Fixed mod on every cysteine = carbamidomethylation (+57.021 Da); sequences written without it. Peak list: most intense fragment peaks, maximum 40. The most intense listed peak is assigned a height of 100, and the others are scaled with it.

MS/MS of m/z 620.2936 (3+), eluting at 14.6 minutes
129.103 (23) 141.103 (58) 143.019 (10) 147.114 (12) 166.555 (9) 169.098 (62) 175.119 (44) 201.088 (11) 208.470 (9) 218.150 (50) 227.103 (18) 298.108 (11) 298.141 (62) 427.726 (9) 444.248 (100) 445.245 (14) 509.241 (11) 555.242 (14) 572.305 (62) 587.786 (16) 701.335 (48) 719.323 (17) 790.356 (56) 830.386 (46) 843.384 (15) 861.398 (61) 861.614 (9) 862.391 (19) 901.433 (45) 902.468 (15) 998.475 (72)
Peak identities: 444.248 is y4; 998.475 is y10; 298.141 is internal PAE; 169.098 is internal AP; 572.305 is y6; 861.398 is b9; 141.103 is internal AP-CO; 790.356 is b8; 218.150 is y2; 701.335 is y7; 830.386 is y8; 901.433 is y9; 129.103 is y1-H2O; 227.103 is internal PE; 719.323 is b7; 843.384 is b9-H2O; 555.242 is internal PAEEGA; 147.114 is y1; 201.088 is internal AE
Rank 1: KAESSESAAPAEEGAPEAK
Conf.: 99%
Modifications: none
Formula: C76H123N21O33
Intensity explained: 83%
Cleavages seen: 10 of 18
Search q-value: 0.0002
From protein: Tetratricopeptide SHNi-TPR domain-containing protein (SMACR_07816, A0A8S8ZRA2)
Protein positions: 449-467
Protein's organism: Sordaria macrospora
Neutral mass: 1857.859 Da
Order not shown by the fragments: K1-S7, G14-A15, P16-E17

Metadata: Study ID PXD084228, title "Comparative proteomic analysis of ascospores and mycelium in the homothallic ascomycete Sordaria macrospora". Material from Sordaria macrospora was analysed. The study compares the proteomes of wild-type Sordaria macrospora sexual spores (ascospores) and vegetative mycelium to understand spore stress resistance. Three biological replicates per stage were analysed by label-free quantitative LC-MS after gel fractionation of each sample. Conditions of this sample: genotype: wild type; medium: SWG medium. Digest: trypsin. Acquired on Q Exactive HF with HCD.